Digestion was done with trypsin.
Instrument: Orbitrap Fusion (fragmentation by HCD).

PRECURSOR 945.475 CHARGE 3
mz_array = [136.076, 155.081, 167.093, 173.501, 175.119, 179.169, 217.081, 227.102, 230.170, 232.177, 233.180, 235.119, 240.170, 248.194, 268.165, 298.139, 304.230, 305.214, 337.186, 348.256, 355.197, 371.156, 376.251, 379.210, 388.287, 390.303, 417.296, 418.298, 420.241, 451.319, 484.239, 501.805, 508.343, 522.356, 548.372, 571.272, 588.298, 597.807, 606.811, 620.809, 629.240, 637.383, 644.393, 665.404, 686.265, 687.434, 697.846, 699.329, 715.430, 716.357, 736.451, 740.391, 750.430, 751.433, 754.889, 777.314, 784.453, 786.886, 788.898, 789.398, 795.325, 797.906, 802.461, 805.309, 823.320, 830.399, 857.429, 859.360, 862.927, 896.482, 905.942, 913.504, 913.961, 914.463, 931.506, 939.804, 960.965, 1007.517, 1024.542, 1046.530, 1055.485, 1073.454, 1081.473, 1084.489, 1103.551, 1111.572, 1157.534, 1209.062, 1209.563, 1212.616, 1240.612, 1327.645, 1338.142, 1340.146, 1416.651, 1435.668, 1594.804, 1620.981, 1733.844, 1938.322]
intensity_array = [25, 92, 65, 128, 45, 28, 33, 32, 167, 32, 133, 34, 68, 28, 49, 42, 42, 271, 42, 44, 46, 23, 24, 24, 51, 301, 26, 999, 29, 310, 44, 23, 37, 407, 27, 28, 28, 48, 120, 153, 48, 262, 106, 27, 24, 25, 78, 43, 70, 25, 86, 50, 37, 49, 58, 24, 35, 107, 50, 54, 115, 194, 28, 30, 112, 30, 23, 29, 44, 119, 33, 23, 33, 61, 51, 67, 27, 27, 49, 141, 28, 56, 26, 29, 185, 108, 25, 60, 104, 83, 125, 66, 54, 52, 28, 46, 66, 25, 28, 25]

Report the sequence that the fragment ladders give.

Neutral precursor mass: 2833.403 Da, from m/z 945.475 at charge 3+.

Start at 19.018 (water plus a proton) and follow the y series from the C-terminus:
y1 451.319: +432.301 = K(+304.21)
y2 522.356: +71.037 = A
y3 637.383: +115.027 = D
y4 736.451: +99.068 = V
y5 896.482: +160.031 = C(+57.02)
y6 1024.542: +128.060 = Q
y7 1111.572: +87.030 = S
y9 1327.645: +216.073 = possibly D + T, or E + S
Last y ion to whole peptide (MH+): 1506.77 = an unread stretch

b series, read from the N-terminus, beginning at a proton (1.007):
b1 418.298: +417.291 = L/I with the terminal +304.21
b3 644.393: +226.095 = possibly E + P
b4 715.430: +71.037 = A
b5 802.461: +87.031 = S
b6 931.506: +129.045 = E
b7 1046.530: +115.024 = D
b8 1103.551: +57.021 = G
b9 1240.612: +137.061 = H
b 1594.804: +354.192 = an unread stretch

The complement of y 1327.645 lies 267.16 from b 1240.612: an unread stretch
The complement of y 1327.645 lies 87.03 from b 1594.804: S
The complement of y 1111.572 lies 129.04 from b 1594.804: E

Partial sequence: (+304.21)-L<gap 226.095>ASEDGH<gap 267.16>SESQC(+57.02)VDAK(+304.21). L stands for leucine or isoleucine, which have the same mass.

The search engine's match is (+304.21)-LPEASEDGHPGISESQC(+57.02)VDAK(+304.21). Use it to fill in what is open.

226.095 Da is PE, whose residues add up to 226.095.
267.16 Da is PGI, whose residues add up to 267.158.
Whole peptide: calculated 2833.405 Da, measured 2833.403.

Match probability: 99%
Ions assigned:
y1	451.319
y2	522.356
y3	637.383
y4	736.451
y5	896.482
y6	1024.542
y7	1111.572
y9	1327.645
y20++	1209.062
b1	418.298
b3	644.393
b4	715.430
b5	802.461
b6	931.506
b7	1046.530
b8	1103.551
b9	1240.612
b9++	620.809
b11++	697.846
b13	1594.804
b13++	797.906
b15++	905.942
y6-NH3	1007.517
y12-NH3++	789.398
y13-H2O++	857.429
b5-H2O	784.453
b13-H2O++	788.898
b16-H2O++	960.965
a1	390.303
a4	687.434
a9	1212.616
precursor-NH3+++	939.804
internal PG	155.081
internal SE	217.081
internal PE	227.102
internal HP	235.119
internal PGI	268.165
internal PEA	298.139
internal PGIS	355.197
internal PGISE	484.239
internal PGISES	571.272
internal PEASED	629.240
whole tag	305.214
y20++ M+1	1209.563